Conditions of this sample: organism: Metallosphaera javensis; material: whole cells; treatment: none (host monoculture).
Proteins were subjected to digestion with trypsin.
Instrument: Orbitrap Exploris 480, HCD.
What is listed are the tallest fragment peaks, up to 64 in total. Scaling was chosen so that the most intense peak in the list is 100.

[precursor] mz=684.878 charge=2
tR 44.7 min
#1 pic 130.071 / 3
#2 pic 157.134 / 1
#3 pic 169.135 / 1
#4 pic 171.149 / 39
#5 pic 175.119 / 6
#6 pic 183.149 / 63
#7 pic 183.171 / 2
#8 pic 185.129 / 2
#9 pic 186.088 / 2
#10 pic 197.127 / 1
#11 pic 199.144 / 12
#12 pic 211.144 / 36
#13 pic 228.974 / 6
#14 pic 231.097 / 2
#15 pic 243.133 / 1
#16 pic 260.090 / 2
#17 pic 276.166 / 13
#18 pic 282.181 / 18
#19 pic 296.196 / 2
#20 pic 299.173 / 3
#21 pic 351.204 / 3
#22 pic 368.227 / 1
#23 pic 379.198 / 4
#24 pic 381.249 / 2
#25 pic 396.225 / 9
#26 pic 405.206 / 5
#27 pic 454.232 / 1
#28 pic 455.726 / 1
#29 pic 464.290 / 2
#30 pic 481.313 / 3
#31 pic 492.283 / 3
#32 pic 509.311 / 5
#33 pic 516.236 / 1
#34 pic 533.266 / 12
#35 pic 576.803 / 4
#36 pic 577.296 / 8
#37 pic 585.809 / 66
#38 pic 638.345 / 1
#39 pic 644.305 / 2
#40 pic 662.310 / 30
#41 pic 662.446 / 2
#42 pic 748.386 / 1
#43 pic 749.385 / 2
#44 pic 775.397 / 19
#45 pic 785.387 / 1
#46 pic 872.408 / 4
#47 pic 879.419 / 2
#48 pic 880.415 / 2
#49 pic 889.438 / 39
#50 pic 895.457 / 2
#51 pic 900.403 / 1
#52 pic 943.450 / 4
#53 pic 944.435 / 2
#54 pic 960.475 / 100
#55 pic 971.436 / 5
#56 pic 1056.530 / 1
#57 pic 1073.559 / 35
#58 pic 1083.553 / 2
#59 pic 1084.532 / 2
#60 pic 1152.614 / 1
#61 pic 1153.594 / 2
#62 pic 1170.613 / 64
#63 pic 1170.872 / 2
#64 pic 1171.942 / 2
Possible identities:
  VVPLANLEQETR, 0.99
Backbone bonds with an ion: 10 of 11; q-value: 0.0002; Measured neutral mass: 1367.741 Da; Order not shown by the fragments: none
Fragment assignments:
#1 pic 130.071 / 3 unassigned
#2 pic 157.134 / 1 int LA-CO
#3 pic 169.135 / 1 int VP-CO
#4 pic 171.149 / 39 a2
#5 pic 175.119 / 6 y1
#6 pic 183.149 / 63 int PL-CO
#7 pic 183.171 / 2 unassigned
#8 pic 185.129 / 2 int LA
#9 pic 186.088 / 2 int AN
#10 pic 197.127 / 1 int VP
#11 pic 199.144 / 12 b2
#12 pic 211.144 / 36 int PL
#13 pic 228.974 / 6 unassigned
#14 pic 231.097 / 2 int ET
#15 pic 243.133 / 1 int LE
#16 pic 260.090 / 2 unassigned
#17 pic 276.166 / 13 y2
#18 pic 282.181 / 18 int PLA
#19 pic 296.196 / 2 b3
#20 pic 299.173 / 3 int LAN
#21 pic 351.204 / 3 unassigned
#22 pic 368.227 / 1 unassigned
#23 pic 379.198 / 4 y6-H2O++
#24 pic 381.249 / 2 int VPLA
#25 pic 396.225 / 9 int PLAN
#26 pic 405.206 / 5 y3
#27 pic 454.232 / 1 unassigned
#28 pic 455.726 / 1 unassigned
#29 pic 464.290 / 2 unassigned
#30 pic 481.313 / 3 unassigned
#31 pic 492.283 / 3 unassigned
#32 pic 509.311 / 5 int PLANL
#33 pic 516.236 / 1 y4-NH3
#34 pic 533.266 / 12 y4
#35 pic 576.803 / 4 y10-H2O++
#36 pic 577.296 / 8 y10-NH3++
#37 pic 585.809 / 66 y10++
#38 pic 638.345 / 1 unassigned
#39 pic 644.305 / 2 y5-H2O
#40 pic 662.310 / 30 y5
#41 pic 662.446 / 2 unassigned
#42 pic 748.386 / 1 unassigned
#43 pic 749.385 / 2 unassigned
#44 pic 775.397 / 19 y6
#45 pic 785.387 / 1 unassigned
#46 pic 872.408 / 4 y7-NH3
#47 pic 879.419 / 2 unassigned
#48 pic 880.415 / 2 unassigned
#49 pic 889.438 / 39 y7
#50 pic 895.457 / 2 unassigned
#51 pic 900.403 / 1 unassigned
#52 pic 943.450 / 4 y8-NH3
#53 pic 944.435 / 2 unassigned
#54 pic 960.475 / 100 y8
#55 pic 971.436 / 5 unassigned
#56 pic 1056.530 / 1 y9-NH3
#57 pic 1073.559 / 35 y9
#58 pic 1083.553 / 2 unassigned
#59 pic 1084.532 / 2 unassigned
#60 pic 1152.614 / 1 unassigned
#61 pic 1153.594 / 2 y10-NH3
#62 pic 1170.613 / 64 y10
#63 pic 1170.872 / 2 unassigned
#64 pic 1171.942 / 2 unassigned